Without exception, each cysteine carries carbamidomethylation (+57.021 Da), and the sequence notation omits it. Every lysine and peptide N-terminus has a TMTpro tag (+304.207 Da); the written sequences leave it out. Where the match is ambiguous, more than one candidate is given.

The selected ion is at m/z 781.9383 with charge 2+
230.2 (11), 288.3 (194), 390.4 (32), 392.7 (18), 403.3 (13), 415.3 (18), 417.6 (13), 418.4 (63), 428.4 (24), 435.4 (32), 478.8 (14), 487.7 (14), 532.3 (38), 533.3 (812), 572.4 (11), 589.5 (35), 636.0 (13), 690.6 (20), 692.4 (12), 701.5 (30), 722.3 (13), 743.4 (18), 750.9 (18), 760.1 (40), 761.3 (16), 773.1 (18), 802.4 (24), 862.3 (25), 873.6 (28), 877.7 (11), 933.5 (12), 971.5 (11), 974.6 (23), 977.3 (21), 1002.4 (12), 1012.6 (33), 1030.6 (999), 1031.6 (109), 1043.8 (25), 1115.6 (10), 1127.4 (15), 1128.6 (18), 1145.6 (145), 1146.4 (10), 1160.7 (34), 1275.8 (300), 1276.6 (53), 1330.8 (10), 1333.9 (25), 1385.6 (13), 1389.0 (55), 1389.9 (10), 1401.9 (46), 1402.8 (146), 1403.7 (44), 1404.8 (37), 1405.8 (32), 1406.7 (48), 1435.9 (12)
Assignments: 288.3 y2, 589.5 y5, 690.6 y6, 1030.6 y10, 1145.6 y11, 418.4 b1, 533.3 b2, 701.5 b4, 802.4 b5, 873.6 b6, 974.6 b7, 1160.7 b9, 1275.8 b10, 1389.0 b11, 1012.6 y10-18, 390.4 a1, 1031.6 y10+i, 1276.6 b10+i, 1389.9 b11+i
Proposed peptides:
- IDPATATSVDLR [99%]
Calculated mass: 1561.8636 Da
Cleavages seen: 9 of 11
Species: Homo sapiens
Observed mass: 1561.862 Da
Termini: one end was not made by the enzyme
Order not fixed by the main ion series: P3-A4, S8-V9

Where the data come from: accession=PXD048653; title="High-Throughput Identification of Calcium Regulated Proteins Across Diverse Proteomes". The material is from Homo sapiens. Recorded for this sample: strain: HEK293T; material: cell lysate, soluble fraction after heating; treatment: thermal gradient 42-62 °C (PISA); fraction: 2. For digestion, trypsin was used. Acquisition details: instrument Orbitrap Eclipse, fragmentation CID. The fragment scans are low resolution (about ±0.5 m/z).